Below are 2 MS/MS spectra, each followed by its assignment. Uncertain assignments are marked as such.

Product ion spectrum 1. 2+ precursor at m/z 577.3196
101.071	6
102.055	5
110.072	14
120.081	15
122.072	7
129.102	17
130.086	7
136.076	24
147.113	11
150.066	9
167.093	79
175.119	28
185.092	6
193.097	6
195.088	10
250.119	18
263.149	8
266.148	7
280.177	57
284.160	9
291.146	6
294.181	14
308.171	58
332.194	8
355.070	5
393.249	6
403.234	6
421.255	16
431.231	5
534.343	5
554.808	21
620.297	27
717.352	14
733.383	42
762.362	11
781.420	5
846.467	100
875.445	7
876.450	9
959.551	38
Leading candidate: H[Carbamidomethyl]LIIGVSSDR, 0.70; [Carbamidomethyl]-HLIIGVSSDR, 0.20
Interpreted peaks under the best match: 846.47 y8; 167.09 a1; 308.17 b2; 280.18 a2; 733.38 y7; 959.55 y9; 175.12 y1; 620.30 y6; 421.26 b3; 110.07 Imm-H; 534.34 b4

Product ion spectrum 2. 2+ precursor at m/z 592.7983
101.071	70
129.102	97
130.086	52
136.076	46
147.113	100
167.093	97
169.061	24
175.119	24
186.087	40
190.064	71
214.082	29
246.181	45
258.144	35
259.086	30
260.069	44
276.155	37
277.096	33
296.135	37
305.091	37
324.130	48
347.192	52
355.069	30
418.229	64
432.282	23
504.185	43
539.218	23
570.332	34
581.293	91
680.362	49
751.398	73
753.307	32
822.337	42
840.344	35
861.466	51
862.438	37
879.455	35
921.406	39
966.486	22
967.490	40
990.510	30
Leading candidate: H[Carbamidomethyl]ESQVDSVVK, 0.75; [Carbamidomethyl]-HESQVDSVVK, 0.10
Interpreted peaks under the best match: 147.11 y1; 129.10 y1-H2O; 167.09 a1; 101.07 Imm-Q; 130.09 y1-NH3; 861.47 y8; 324.13 b2; 246.18 y2; 822.34 b7-H2O; 921.41 b8-H2O; 296.14 a2; 840.34 b7; 753.31 b6; 990.51 y9; 432.28 y4; 539.22 b4

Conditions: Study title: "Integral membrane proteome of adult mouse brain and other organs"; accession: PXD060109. This sample is of Mus musculus origin. Sample details: genotype: wild type; material: bladder; extract: integral membrane fraction (carbonate-extracted); time: adult. The peptides result from digestion with trypsin.